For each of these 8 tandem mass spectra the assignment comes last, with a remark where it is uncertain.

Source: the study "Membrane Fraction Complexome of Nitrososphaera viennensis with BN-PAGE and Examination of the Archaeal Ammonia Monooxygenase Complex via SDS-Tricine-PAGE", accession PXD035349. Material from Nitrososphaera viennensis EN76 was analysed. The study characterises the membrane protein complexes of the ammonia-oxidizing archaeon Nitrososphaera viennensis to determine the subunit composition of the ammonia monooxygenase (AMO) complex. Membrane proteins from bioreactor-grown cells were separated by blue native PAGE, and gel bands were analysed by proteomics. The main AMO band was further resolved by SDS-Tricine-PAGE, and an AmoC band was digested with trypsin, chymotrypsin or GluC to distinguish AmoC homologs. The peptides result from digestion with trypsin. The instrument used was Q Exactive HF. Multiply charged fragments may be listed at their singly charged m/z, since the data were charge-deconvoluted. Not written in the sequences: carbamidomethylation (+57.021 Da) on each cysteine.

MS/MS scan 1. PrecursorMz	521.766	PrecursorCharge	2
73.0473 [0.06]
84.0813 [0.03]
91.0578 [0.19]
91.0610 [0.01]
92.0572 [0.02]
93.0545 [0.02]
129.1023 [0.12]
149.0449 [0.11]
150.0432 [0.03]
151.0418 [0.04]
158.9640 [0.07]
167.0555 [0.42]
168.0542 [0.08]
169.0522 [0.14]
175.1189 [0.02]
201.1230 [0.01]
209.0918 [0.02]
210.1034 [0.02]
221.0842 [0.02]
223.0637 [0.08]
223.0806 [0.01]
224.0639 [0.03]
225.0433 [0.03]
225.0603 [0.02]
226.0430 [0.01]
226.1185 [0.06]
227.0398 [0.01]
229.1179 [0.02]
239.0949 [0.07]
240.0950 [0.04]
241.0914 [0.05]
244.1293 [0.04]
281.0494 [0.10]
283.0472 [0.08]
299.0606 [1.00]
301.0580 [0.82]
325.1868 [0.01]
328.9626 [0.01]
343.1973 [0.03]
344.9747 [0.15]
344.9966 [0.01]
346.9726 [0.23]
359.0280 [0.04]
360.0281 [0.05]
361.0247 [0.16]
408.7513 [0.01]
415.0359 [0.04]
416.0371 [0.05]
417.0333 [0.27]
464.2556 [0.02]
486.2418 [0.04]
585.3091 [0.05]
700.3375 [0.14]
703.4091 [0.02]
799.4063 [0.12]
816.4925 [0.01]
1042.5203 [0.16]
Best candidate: DKVDVSSHR, 90%
Modified residues: none; Calculated monoisotopic mass: 1041.5203 Da; Intensity explained: 10%; Protein: Putative membrane-associated heat shock protein (NVIE_007730, A0A060HP69)
Labelled peaks:
73.0473 [0.06] = ?
84.0813 [0.03] = imm. K-NH3
91.0578 [0.19] = ?
91.0610 [0.01] = ?
92.0572 [0.02] = ?
93.0545 [0.02] = ?
129.1023 [0.12] = ?
149.0449 [0.11] = ?
150.0432 [0.03] = ?
151.0418 [0.04] = ?
158.9640 [0.07] = ?
167.0555 [0.42] = ?
168.0542 [0.08] = ?
169.0522 [0.14] = ?
175.1189 [0.02] = y1
201.1230 [0.01] = ?
209.0918 [0.02] = ?
210.1034 [0.02] = ?
221.0842 [0.02] = ?
223.0637 [0.08] = ?
223.0806 [0.01] = ?
224.0639 [0.03] = ?
225.0433 [0.03] = ?
225.0603 [0.02] = ?
226.0430 [0.01] = ?
226.1185 [0.06] = b2-H2O
227.0398 [0.01] = ?
229.1179 [0.02] = ?
239.0949 [0.07] = ?
240.0950 [0.04] = ?
241.0914 [0.05] = ?
244.1293 [0.04] = b2
281.0494 [0.10] = ?
283.0472 [0.08] = ?
299.0606 [1.00] = ?
301.0580 [0.82] = ?
325.1868 [0.01] = b3-H2O
328.9626 [0.01] = ?
343.1973 [0.03] = b3
344.9747 [0.15] = ?
344.9966 [0.01] = ?
346.9726 [0.23] = ?
359.0280 [0.04] = ?
360.0281 [0.05] = ?
361.0247 [0.16] = ?
408.7513 [0.01] = ?
415.0359 [0.04] = ?
416.0371 [0.05] = ?
417.0333 [0.27] = ?
464.2556 [0.02] = y8^2
486.2418 [0.04] = y4
585.3091 [0.05] = y5
700.3375 [0.14] = y6
703.4091 [0.02] = ?
799.4063 [0.12] = y7
816.4925 [0.01] = ?
1042.5203 [0.16] = ?

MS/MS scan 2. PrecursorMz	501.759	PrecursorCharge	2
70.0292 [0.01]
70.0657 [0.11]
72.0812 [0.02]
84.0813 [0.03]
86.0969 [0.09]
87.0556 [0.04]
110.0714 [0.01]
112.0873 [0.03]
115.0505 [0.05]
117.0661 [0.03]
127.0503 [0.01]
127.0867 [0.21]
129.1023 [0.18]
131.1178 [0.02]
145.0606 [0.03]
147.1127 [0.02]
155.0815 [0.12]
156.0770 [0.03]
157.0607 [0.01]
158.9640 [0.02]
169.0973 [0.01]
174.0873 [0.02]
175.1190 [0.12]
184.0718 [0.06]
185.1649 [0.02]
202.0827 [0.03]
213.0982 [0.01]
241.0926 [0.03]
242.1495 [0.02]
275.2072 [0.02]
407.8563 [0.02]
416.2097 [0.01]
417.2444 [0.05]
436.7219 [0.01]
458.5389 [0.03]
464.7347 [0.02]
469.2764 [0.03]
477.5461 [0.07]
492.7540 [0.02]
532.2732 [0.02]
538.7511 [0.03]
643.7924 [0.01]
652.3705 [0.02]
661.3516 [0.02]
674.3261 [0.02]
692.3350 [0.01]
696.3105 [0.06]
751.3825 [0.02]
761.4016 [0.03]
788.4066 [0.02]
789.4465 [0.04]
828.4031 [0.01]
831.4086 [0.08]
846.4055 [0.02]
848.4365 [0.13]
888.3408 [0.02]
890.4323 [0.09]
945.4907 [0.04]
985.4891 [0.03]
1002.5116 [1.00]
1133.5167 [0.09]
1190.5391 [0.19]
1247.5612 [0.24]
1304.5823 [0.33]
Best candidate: GPPGEAYRR, 98%
Modified residues: none; Calculated monoisotopic mass: 1001.5043 Da; Intensity explained: 45%; Protein: NADH-quinone oxidoreductase subunit D (nuoD, A0A060HPD0)
Labelled peaks:
70.0292 [0.01] = ?
70.0657 [0.11] = imm. P
72.0812 [0.02] = ?
84.0813 [0.03] = ?
86.0969 [0.09] = ?
87.0556 [0.04] = ?
110.0714 [0.01] = ?
112.0873 [0.03] = imm. R-NH3
115.0505 [0.05] = ?
117.0661 [0.03] = ?
127.0503 [0.01] = ?
127.0867 [0.21] = a2
129.1023 [0.18] = ?
131.1178 [0.02] = ?
145.0606 [0.03] = ?
147.1127 [0.02] = ?
155.0815 [0.12] = b2
156.0770 [0.03] = ?
157.0607 [0.01] = ?
158.9640 [0.02] = ?
169.0973 [0.01] = ?
174.0873 [0.02] = ?
175.1190 [0.12] = y1
184.0718 [0.06] = ?
185.1649 [0.02] = ?
202.0827 [0.03] = ?
213.0982 [0.01] = ?
241.0926 [0.03] = ?
242.1495 [0.02] = ?
275.2072 [0.02] = ?
407.8563 [0.02] = ?
416.2097 [0.01] = y7-NH3^2
417.2444 [0.05] = ?
436.7219 [0.01] = ?
458.5389 [0.03] = ?
464.7347 [0.02] = y8-NH3^2
469.2764 [0.03] = ?
477.5461 [0.07] = ?
492.7540 [0.02] = p-H2O^2
532.2732 [0.02] = ?
538.7511 [0.03] = ?
643.7924 [0.01] = ?
652.3705 [0.02] = ?
661.3516 [0.02] = ?
674.3261 [0.02] = internal-PGEAYR
692.3350 [0.01] = ?
696.3105 [0.06] = ?
751.3825 [0.02] = y6
761.4016 [0.03] = ?
788.4066 [0.02] = ?
789.4465 [0.04] = ?
828.4031 [0.01] = b8
831.4086 [0.08] = y7-NH3
846.4055 [0.02] = ?
848.4365 [0.13] = y7
888.3408 [0.02] = ?
890.4323 [0.09] = ?
945.4907 [0.04] = y8
985.4891 [0.03] = ?
1002.5116 [1.00] = p
1133.5167 [0.09] = ?
1190.5391 [0.19] = ?
1247.5612 [0.24] = ?
1304.5823 [0.33] = ?

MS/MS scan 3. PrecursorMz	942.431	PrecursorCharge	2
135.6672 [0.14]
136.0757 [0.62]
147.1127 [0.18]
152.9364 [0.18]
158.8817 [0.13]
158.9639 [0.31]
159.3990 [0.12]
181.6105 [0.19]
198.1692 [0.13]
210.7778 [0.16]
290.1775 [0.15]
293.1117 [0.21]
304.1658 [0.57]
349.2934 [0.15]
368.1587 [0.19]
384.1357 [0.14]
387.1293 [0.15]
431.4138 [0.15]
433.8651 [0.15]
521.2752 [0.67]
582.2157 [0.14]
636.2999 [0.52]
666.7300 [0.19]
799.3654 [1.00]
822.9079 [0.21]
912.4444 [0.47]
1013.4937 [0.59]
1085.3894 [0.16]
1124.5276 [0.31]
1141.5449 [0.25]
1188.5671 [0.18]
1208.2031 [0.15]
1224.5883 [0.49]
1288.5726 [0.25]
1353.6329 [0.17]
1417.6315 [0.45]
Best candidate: VGFYEM[Oxidation]QTLYDTCLK, 99%
Modified residues: oxidation on M6; Calculated monoisotopic mass: 1882.8481 Da; Intensity explained: 68%; Protein: succinate dehydrogenase (sdhA, A0A060HMQ1)
Labelled peaks:
135.6672 [0.14] = ?
136.0757 [0.62] = imm. Y
147.1127 [0.18] = y1
152.9364 [0.18] = ?
158.8817 [0.13] = ?
158.9639 [0.31] = ?
159.3990 [0.12] = ?
181.6105 [0.19] = ?
198.1692 [0.13] = ?
210.7778 [0.16] = ?
290.1775 [0.15] = ?
293.1117 [0.21] = internal-YE
304.1658 [0.57] = b3
349.2934 [0.15] = ?
368.1587 [0.19] = internal-GFY
384.1357 [0.14] = ?
387.1293 [0.15] = ?
431.4138 [0.15] = ?
433.8651 [0.15] = ?
521.2752 [0.67] = y4
582.2157 [0.14] = ?
636.2999 [0.52] = y5
666.7300 [0.19] = ?
799.3654 [1.00] = y6
822.9079 [0.21] = ?
912.4444 [0.47] = y7
1013.4937 [0.59] = y8
1085.3894 [0.16] = ?
1124.5276 [0.31] = y9-NH3
1141.5449 [0.25] = y9
1188.5671 [0.18] = ?
1208.2031 [0.15] = ?
1224.5883 [0.49] = y10-CH4SO
1288.5726 [0.25] = y10
1353.6329 [0.17] = y11-CH4SO
1417.6315 [0.45] = y11

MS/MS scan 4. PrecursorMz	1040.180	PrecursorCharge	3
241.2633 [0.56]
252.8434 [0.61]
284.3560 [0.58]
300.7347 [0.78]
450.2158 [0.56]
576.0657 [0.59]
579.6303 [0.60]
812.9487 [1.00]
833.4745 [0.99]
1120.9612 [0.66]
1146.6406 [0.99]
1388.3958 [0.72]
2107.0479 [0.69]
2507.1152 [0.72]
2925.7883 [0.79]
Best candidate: DPYNPTSATLADM[Oxidation]TPGPQVAEITTSQGVIK, 60%
Labelled peaks:
241.2633 [0.56] = ?
252.8434 [0.61] = ?
284.3560 [0.58] = ?
300.7347 [0.78] = ?
450.2158 [0.56] = ?
576.0657 [0.59] = ?
579.6303 [0.60] = ?
812.9487 [1.00] = y16^2
833.4745 [0.99] = y8
1120.9612 [0.66] = ?
1146.6406 [0.99] = y11
1388.3958 [0.72] = ?
2107.0479 [0.69] = ?
2507.1152 [0.72] = ?
2925.7883 [0.79] = ?

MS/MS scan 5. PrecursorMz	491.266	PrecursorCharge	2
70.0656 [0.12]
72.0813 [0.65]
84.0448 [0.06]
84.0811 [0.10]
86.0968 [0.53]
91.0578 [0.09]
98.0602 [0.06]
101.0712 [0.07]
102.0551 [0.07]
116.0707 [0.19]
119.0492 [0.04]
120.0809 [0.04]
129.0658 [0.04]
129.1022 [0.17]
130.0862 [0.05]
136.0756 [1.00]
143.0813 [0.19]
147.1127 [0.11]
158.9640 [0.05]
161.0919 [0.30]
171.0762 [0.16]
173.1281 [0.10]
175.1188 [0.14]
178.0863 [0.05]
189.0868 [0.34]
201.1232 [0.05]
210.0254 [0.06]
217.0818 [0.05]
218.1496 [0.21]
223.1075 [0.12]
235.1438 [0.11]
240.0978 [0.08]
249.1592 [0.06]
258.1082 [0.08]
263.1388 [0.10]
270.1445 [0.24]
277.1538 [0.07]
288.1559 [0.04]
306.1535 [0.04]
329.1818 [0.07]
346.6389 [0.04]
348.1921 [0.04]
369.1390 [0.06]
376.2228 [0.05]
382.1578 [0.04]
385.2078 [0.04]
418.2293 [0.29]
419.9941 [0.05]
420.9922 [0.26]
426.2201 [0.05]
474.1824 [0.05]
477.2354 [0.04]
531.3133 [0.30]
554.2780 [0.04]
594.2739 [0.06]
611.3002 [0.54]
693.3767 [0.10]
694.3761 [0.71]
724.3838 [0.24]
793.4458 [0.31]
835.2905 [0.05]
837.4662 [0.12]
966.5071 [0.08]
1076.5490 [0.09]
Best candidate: STVYLAEAK, 99%
Modified residues: none; Calculated monoisotopic mass: 980.5179 Da; Intensity explained: 64%; Protein: Potassium-transporting ATPase ATP-binding subunit (kdpB, A0A060HPD2)
Labelled peaks:
70.0656 [0.12] = ?
72.0813 [0.65] = imm. V
84.0448 [0.06] = imm. E-H2O
84.0811 [0.10] = imm. K-NH3
86.0968 [0.53] = imm. L/I
91.0578 [0.09] = ?
98.0602 [0.06] = ?
101.0712 [0.07] = ?
102.0551 [0.07] = imm. E
116.0707 [0.19] = ?
119.0492 [0.04] = ?
120.0809 [0.04] = ?
129.0658 [0.04] = ?
129.1022 [0.17] = y1-H2O
130.0862 [0.05] = y1-NH3
136.0756 [1.00] = imm. Y
143.0813 [0.19] = ?
147.1127 [0.11] = y1
158.9640 [0.05] = ?
161.0919 [0.30] = a2
171.0762 [0.16] = b2-H2O
173.1281 [0.10] = ?
175.1188 [0.14] = ?
178.0863 [0.05] = ?
189.0868 [0.34] = b2
201.1232 [0.05] = y2-NH3
210.0254 [0.06] = ?
217.0818 [0.05] = ?
218.1496 [0.21] = y2
223.1075 [0.12] = ?
235.1438 [0.11] = internal-VY-CO
240.0978 [0.08] = ?
249.1592 [0.06] = internal-YL-CO
258.1082 [0.08] = ?
263.1388 [0.10] = internal-VY
270.1445 [0.24] = b3-H2O
277.1538 [0.07] = internal-YL
288.1559 [0.04] = b3
306.1535 [0.04] = ?
329.1818 [0.07] = y3-H2O
346.6389 [0.04] = ?
348.1921 [0.04] = internal-YLA
369.1390 [0.06] = ?
376.2228 [0.05] = internal-VYL
382.1578 [0.04] = ?
385.2078 [0.04] = internal-LAEA
418.2293 [0.29] = y4
419.9941 [0.05] = ?
420.9922 [0.26] = ?
426.2201 [0.05] = ?
474.1824 [0.05] = ?
477.2354 [0.04] = internal-YLAE
531.3133 [0.30] = y5
554.2780 [0.04] = ?
594.2739 [0.06] = ?
611.3002 [0.54] = ?
693.3767 [0.10] = ?
694.3761 [0.71] = y6
724.3838 [0.24] = ?
793.4458 [0.31] = y7
835.2905 [0.05] = ?
837.4662 [0.12] = ?
966.5071 [0.08] = ?
1076.5490 [0.09] = ?

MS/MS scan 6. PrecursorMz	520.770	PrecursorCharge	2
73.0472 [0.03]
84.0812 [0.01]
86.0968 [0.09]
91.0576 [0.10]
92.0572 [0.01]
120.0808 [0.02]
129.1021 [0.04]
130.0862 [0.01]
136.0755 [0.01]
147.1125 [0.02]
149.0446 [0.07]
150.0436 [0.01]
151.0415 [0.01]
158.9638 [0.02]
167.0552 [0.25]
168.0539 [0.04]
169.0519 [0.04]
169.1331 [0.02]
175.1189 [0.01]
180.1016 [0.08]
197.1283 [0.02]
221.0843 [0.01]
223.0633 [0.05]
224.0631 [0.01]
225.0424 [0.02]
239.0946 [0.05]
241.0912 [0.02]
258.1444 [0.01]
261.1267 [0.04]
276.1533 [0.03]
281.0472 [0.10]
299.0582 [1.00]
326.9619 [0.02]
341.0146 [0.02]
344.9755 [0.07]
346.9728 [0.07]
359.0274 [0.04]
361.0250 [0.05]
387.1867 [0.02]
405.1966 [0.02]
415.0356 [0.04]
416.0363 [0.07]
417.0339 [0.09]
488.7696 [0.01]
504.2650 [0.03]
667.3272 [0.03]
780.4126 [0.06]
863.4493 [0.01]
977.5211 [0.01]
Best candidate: LM[Oxidation]LYVEEK, 90%
Modified residues: oxidation on M2; Calculated monoisotopic mass: 1039.5260 Da; Intensity explained: 16%; Protein: Zinc-ribbon domain-containing protein (NVIE_022590, A0A060HSS6)
Labelled peaks:
73.0472 [0.03] = ?
84.0812 [0.01] = imm. K-NH3
86.0968 [0.09] = imm. L/I
91.0576 [0.10] = ?
92.0572 [0.01] = ?
120.0808 [0.02] = ?
129.1021 [0.04] = y1-H2O
130.0862 [0.01] = y1-NH3
136.0755 [0.01] = imm. Y
147.1125 [0.02] = y1
149.0446 [0.07] = ?
150.0436 [0.01] = ?
151.0415 [0.01] = ?
158.9638 [0.02] = ?
167.0552 [0.25] = ?
168.0539 [0.04] = ?
169.0519 [0.04] = ?
169.1331 [0.02] = ?
175.1189 [0.01] = ?
180.1016 [0.08] = ?
197.1283 [0.02] = b2-CH4SO
221.0843 [0.01] = ?
223.0633 [0.05] = ?
224.0631 [0.01] = ?
225.0424 [0.02] = ?
239.0946 [0.05] = ?
241.0912 [0.02] = ?
258.1444 [0.01] = y2-H2O
261.1267 [0.04] = b2
276.1533 [0.03] = y2
281.0472 [0.10] = ?
299.0582 [1.00] = ?
326.9619 [0.02] = ?
341.0146 [0.02] = ?
344.9755 [0.07] = ?
346.9728 [0.07] = ?
359.0274 [0.04] = ?
361.0250 [0.05] = ?
387.1867 [0.02] = y3-H2O
405.1966 [0.02] = y3
415.0356 [0.04] = ?
416.0363 [0.07] = ?
417.0339 [0.09] = ?
488.7696 [0.01] = p-CH4SO^2
504.2650 [0.03] = y4
667.3272 [0.03] = y5
780.4126 [0.06] = y6
863.4493 [0.01] = y7-CH4SO
977.5211 [0.01] = ?

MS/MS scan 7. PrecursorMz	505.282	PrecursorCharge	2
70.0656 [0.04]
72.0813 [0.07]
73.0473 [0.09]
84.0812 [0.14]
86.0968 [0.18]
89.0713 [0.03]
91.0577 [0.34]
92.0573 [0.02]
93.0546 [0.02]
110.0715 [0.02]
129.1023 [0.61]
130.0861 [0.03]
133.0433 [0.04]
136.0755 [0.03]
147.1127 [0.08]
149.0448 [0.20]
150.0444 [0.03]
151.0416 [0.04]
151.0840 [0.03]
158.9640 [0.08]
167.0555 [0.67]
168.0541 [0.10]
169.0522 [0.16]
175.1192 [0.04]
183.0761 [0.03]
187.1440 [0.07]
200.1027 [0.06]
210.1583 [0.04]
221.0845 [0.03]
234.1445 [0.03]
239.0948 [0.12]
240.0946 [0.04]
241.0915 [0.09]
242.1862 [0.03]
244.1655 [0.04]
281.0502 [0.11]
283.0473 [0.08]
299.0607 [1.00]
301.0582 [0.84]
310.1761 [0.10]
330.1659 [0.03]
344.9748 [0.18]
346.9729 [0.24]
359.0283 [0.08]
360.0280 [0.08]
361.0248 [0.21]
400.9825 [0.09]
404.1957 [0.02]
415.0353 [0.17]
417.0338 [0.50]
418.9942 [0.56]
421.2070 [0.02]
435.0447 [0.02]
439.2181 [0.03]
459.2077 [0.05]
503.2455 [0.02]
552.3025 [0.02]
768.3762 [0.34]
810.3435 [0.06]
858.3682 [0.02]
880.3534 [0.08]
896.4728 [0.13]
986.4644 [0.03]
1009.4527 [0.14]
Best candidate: LKSEIEYK, 90%
Modified residues: none; Calculated monoisotopic mass: 1008.5492 Da; Intensity explained: 20%; Protein: Putative snRNP Sm-like protein (NVIE_004300, A0A060HGZ8)
Labelled peaks:
70.0656 [0.04] = ?
72.0813 [0.07] = ?
73.0473 [0.09] = ?
84.0812 [0.14] = imm. K-NH3
86.0968 [0.18] = imm. L/I
89.0713 [0.03] = ?
91.0577 [0.34] = ?
92.0573 [0.02] = ?
93.0546 [0.02] = ?
110.0715 [0.02] = ?
129.1023 [0.61] = y1-H2O
130.0861 [0.03] = y1-NH3
133.0433 [0.04] = ?
136.0755 [0.03] = imm. Y
147.1127 [0.08] = y1
149.0448 [0.20] = ?
150.0444 [0.03] = ?
151.0416 [0.04] = ?
151.0840 [0.03] = ?
158.9640 [0.08] = ?
167.0555 [0.67] = ?
168.0541 [0.10] = ?
169.0522 [0.16] = ?
175.1192 [0.04] = ?
183.0761 [0.03] = ?
187.1440 [0.07] = ?
200.1027 [0.06] = ?
210.1583 [0.04] = ?
221.0845 [0.03] = ?
234.1445 [0.03] = ?
239.0948 [0.12] = ?
240.0946 [0.04] = ?
241.0915 [0.09] = ?
242.1862 [0.03] = b2
244.1655 [0.04] = ?
281.0502 [0.11] = ?
283.0473 [0.08] = ?
299.0607 [1.00] = ?
301.0582 [0.84] = ?
310.1761 [0.10] = y2
330.1659 [0.03] = ?
344.9748 [0.18] = ?
346.9729 [0.24] = ?
359.0283 [0.08] = ?
360.0280 [0.08] = ?
361.0248 [0.21] = ?
400.9825 [0.09] = ?
404.1957 [0.02] = ?
415.0353 [0.17] = ?
417.0338 [0.50] = ?
418.9942 [0.56] = ?
421.2070 [0.02] = y3-H2O
435.0447 [0.02] = ?
439.2181 [0.03] = y3
459.2077 [0.05] = ?
503.2455 [0.02] = ?
552.3025 [0.02] = y4
768.3762 [0.34] = y6
810.3435 [0.06] = ?
858.3682 [0.02] = ?
880.3534 [0.08] = ?
896.4728 [0.13] = y7
986.4644 [0.03] = ?
1009.4527 [0.14] = ?

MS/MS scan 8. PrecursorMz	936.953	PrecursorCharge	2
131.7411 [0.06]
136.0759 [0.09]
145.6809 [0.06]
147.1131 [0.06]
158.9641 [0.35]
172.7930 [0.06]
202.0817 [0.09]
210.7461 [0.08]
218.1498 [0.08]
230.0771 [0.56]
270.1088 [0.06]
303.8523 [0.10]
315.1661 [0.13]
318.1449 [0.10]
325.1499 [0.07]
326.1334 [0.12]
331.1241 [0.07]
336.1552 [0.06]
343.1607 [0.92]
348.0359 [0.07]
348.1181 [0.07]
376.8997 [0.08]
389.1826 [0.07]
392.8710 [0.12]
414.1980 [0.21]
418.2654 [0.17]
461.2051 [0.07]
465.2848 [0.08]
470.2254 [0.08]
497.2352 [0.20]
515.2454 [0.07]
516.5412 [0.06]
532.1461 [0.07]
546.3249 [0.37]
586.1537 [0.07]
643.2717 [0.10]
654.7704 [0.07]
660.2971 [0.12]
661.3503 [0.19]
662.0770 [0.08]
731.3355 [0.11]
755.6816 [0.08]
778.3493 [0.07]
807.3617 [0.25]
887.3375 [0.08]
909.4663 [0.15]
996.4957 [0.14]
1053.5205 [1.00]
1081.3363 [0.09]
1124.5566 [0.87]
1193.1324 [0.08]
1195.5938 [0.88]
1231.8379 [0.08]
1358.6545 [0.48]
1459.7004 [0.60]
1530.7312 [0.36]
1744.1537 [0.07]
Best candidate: NDLATYAAGSTFDQSLAK, 99%
Modified residues: none; Calculated monoisotopic mass: 1871.8901 Da; Intensity explained: 76%; Protein: Argininosuccinate synthase (argG, A0A060HL48)
Labelled peaks:
131.7411 [0.06] = ?
136.0759 [0.09] = imm. Y
145.6809 [0.06] = ?
147.1131 [0.06] = y1
158.9641 [0.35] = ?
172.7930 [0.06] = ?
202.0817 [0.09] = a2
210.7461 [0.08] = ?
218.1498 [0.08] = y2
230.0771 [0.56] = b2
270.1088 [0.06] = ?
303.8523 [0.10] = ?
315.1661 [0.13] = a3
318.1449 [0.10] = internal-ATY-H2O
325.1499 [0.07] = b3-H2O
326.1334 [0.12] = b3-NH3
331.1241 [0.07] = internal-DQS
336.1552 [0.06] = internal-ATY
343.1607 [0.92] = b3
348.0359 [0.07] = ?
348.1181 [0.07] = ?
376.8997 [0.08] = ?
389.1826 [0.07] = ?
392.8710 [0.12] = ?
414.1980 [0.21] = b4
418.2654 [0.17] = y4
461.2051 [0.07] = ?
465.2848 [0.08] = ?
470.2254 [0.08] = ?
497.2352 [0.20] = b5-H2O
515.2454 [0.07] = b5
516.5412 [0.06] = ?
532.1461 [0.07] = ?
546.3249 [0.37] = y5
586.1537 [0.07] = ?
643.2717 [0.10] = ?
654.7704 [0.07] = ?
660.2971 [0.12] = b6-H2O
661.3503 [0.19] = y6
662.0770 [0.08] = ?
731.3355 [0.11] = b7-H2O
755.6816 [0.08] = ?
778.3493 [0.07] = ?
807.3617 [0.25] = ?
887.3375 [0.08] = ?
909.4663 [0.15] = y8
996.4957 [0.14] = y9
1053.5205 [1.00] = y10
1081.3363 [0.09] = ?
1124.5566 [0.87] = y11
1193.1324 [0.08] = ?
1195.5938 [0.88] = y12
1231.8379 [0.08] = ?
1358.6545 [0.48] = y13
1459.7004 [0.60] = y14
1530.7312 [0.36] = y15
1744.1537 [0.07] = ?